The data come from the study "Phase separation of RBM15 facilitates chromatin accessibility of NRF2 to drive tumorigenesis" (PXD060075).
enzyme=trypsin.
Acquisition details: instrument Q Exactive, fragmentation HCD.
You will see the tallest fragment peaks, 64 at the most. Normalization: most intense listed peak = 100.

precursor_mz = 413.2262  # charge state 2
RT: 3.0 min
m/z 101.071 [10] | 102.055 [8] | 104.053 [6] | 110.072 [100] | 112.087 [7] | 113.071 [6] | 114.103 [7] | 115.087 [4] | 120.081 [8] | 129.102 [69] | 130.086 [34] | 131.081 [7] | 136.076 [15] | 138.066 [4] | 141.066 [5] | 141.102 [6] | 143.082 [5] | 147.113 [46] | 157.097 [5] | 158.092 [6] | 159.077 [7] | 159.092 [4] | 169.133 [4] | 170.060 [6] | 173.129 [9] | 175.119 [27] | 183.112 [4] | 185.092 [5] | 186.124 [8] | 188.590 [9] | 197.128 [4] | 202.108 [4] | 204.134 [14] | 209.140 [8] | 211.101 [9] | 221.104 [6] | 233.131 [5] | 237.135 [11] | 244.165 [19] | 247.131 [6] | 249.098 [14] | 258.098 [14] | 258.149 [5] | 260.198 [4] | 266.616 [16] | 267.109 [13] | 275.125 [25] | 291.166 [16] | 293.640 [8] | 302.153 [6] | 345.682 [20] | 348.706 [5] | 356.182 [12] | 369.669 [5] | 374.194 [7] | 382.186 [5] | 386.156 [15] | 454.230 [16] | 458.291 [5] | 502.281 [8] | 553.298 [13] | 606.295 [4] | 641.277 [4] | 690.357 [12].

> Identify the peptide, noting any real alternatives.
EHVEAIK
Probability correct: 0.95
Runners-up: -

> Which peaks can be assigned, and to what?
a(1) = 102.055, Imm-H = 110.072, y(1)-18 = 129.102, y(1)-17 = 130.086, y(1) = 147.113, b(2)-18 = 249.098, y(2) = 260.198, b(2) = 267.109, y(6)(2+) = 348.706